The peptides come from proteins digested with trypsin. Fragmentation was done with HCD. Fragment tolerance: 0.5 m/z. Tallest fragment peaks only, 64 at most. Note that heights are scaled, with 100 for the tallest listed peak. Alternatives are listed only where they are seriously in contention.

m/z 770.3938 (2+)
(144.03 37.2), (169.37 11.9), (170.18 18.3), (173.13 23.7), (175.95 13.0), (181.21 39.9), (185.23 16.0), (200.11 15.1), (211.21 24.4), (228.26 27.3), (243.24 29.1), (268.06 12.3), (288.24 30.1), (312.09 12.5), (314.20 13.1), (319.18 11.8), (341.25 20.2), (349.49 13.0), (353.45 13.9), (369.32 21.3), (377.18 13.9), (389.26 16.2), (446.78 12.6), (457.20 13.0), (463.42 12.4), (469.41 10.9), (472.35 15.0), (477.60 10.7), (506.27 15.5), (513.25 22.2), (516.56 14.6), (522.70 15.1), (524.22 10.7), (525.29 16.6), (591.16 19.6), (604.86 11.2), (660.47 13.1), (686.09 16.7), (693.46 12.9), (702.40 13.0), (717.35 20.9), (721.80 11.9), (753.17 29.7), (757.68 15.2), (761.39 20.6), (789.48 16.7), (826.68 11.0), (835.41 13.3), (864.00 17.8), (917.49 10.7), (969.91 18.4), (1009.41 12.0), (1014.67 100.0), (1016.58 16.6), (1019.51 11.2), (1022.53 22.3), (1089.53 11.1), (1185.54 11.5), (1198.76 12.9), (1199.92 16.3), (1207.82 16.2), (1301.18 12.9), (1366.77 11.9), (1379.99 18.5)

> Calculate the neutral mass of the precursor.
(m/z − 1.00728) × 2 = 1538.773 Da.

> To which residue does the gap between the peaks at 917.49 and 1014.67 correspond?
The gap equals 97.18 and corresponds to proline (P), which has a residue mass of 97.05.

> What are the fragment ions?
- y2 +IR, 288.24
- y6, 717.35
- y8 +EA, 917.49
- y9 +P, 1014.67
- b2 +LN, 228.26
- b3 +L, 341.25
- b10, 1022.53
- b2-NH3, 211.21
- a2, 200.11
- precursor-H2O++, 761.39

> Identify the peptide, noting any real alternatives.
LNLGQPEAAQDDIR (0.95)

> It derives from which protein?
Tetratricopeptide repeat protein (DR_A0288, Q9RYM4), residues 122 to 135.

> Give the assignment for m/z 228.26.
mz=228.26; ion=b2; description=the first 2 residues (LN), charge 1+

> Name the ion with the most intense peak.
That peak, m/z 1014.67, is y9: the last 9 residues (PEAAQDDIR), charge 1+.